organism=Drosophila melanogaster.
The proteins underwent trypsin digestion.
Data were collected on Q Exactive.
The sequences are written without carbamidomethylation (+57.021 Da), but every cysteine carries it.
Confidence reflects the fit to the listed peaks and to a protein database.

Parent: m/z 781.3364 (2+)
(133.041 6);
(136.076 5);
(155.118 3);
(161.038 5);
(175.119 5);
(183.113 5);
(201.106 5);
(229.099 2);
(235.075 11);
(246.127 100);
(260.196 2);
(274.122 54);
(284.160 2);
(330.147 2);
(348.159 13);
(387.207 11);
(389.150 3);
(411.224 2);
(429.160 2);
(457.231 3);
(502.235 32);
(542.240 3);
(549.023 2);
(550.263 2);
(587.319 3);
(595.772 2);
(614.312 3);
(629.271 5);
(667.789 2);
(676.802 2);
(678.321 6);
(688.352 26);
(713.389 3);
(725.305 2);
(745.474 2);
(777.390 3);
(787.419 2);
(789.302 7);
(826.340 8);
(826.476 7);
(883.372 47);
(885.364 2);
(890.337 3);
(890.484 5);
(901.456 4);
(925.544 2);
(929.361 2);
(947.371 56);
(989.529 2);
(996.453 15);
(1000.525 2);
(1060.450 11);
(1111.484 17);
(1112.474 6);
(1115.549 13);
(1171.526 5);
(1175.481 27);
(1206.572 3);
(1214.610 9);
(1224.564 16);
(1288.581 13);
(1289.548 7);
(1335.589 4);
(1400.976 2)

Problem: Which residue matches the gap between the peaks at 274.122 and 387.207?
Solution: Gap: 113.085 | Match: leucine or isoleucine (L/I) | Residue mass: 113.084

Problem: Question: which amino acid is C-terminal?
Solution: Arginine, symbol R.

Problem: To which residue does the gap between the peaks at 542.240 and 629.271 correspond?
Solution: The peaks are 87.031 apart, matching serine (S) with residue mass 87.032.

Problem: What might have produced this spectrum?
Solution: CIIDIGTCSGYM[+15.9949]R
Probability correct: 90%

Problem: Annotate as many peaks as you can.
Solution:
m/z 133.041: a_1
m/z 136.076: immonium Y
m/z 175.119: y_1
m/z 246.127: a_2
m/z 274.122: b_2
m/z 387.207: b_3
m/z 502.235: b_4
m/z 542.240: y_4
m/z 629.271: y_5
m/z 725.305: y_6-CH4SO
m/z 789.302: y_6
m/z 883.372: y_8-CH4SO
m/z 929.361: y_8-H2O
m/z 947.371: y_8
m/z 996.453: y_9-CH4SO
m/z 1060.450: y_9
m/z 1111.484: y_10-CH4SO
m/z 1175.481: y_10
m/z 1224.564: y_11-CH4SO
Apparently also in the isolation window: M[+15.9949]SLVDVNVPSEDIK, charge 2, m/z 781.40; its peaks: b_2 235.075, y_2 260.196, b_3 348.159, y_6 688.352, y_7 787.419, y_8 901.456, y_9 1000.525